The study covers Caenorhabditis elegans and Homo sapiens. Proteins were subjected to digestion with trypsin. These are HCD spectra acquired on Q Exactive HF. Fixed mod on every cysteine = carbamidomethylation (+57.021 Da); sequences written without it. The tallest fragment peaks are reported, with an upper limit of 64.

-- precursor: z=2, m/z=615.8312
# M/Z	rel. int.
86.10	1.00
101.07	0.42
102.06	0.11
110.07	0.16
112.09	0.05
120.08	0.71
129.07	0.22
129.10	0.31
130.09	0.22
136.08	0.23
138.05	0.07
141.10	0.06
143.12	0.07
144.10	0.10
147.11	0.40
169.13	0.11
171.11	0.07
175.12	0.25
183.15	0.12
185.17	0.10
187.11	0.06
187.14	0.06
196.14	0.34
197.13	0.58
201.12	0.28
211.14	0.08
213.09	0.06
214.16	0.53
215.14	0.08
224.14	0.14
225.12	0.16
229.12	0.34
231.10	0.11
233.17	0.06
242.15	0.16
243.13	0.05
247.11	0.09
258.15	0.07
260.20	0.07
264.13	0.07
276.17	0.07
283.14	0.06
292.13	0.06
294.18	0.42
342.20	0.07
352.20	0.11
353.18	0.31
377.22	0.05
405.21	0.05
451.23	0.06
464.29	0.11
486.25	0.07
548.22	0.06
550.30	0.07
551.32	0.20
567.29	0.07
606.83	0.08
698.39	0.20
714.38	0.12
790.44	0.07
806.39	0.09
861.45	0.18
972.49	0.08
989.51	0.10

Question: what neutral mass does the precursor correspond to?
Subtract 1.00728 from the m/z and multiply the result by 2: 1229.648 Da.

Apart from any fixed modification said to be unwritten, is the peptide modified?
No modification to report.

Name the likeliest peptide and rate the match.
#1 QIQYFSGIFK: 99%

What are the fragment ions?
86.10 [Imm-L/I] | 120.08 [Imm-F] | 214.16 [a2] | 294.18 [y2] | 101.07 [a1] | 147.11 [y1] | 129.10 [y1-18] | 353.18 [b3-17] | 136.08 [Imm-Y] | 130.09 [y1-17] | 698.39 [y6] | 551.32 [y5] | 861.45 [y7] | 242.15 [b2] | 225.12 [b2-17] | 224.14 [b2-18] | 464.29 [y4] | 352.20 [b3-18] | 989.51 [y8] | 806.39 [b7-18] | 972.49 [y8-17] | 606.83 [precursor-18^2] | 171.11 [internal GI] | 486.25 [y8-18^2] | 258.15 [internal SGI] | 143.12 [internal GI-28] | 276.17 [y2-18] | 264.13 [internal QY-28] | 292.13 [internal QY] | 405.21 [internal IQY]

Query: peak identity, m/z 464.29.
What appears at m/z 464.29 is y4, namely the last 4 residues (GIFK), charge 1+.

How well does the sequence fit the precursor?
The computed m/z is 615.8295; the error is therefore +2.8 ppm.

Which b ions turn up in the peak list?
b2.

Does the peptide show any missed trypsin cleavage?
There are none.